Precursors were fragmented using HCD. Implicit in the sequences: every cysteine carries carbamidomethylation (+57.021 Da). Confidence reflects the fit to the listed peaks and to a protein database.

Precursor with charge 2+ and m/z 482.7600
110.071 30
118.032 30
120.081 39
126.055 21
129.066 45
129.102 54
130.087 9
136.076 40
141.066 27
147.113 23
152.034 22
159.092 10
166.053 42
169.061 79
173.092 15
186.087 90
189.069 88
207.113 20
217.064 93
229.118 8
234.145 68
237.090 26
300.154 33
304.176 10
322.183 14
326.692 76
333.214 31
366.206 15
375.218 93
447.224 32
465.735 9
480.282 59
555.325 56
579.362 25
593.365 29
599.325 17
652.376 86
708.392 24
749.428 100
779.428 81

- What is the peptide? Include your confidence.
  GQADIFVSK (confidence 99%)

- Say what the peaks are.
    120.08 F immonium
  129.10 y1-H2O
  130.09 y1-NH3
  147.11 y1
  169.06 b2-NH3
  186.09 b2
  234.15 y2
  300.15 internal ADI
  333.21 y3
  447.22 internal ADIF
  480.28 y4
  593.37 y5
  708.39 y6
  779.43 y7

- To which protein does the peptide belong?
  CUB and sushi domain-containing protein 1 (CSMD1, Q96PZ7), residues 3419 to 3427.

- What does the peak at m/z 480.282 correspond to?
  m/z 480.282 is identified as y4, representing the last 4 residues (FVSK), charge 1+.

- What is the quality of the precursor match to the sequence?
  Since the calculated m/z is 482.7585, the error works out to +3.0 ppm.

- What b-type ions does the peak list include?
  b2.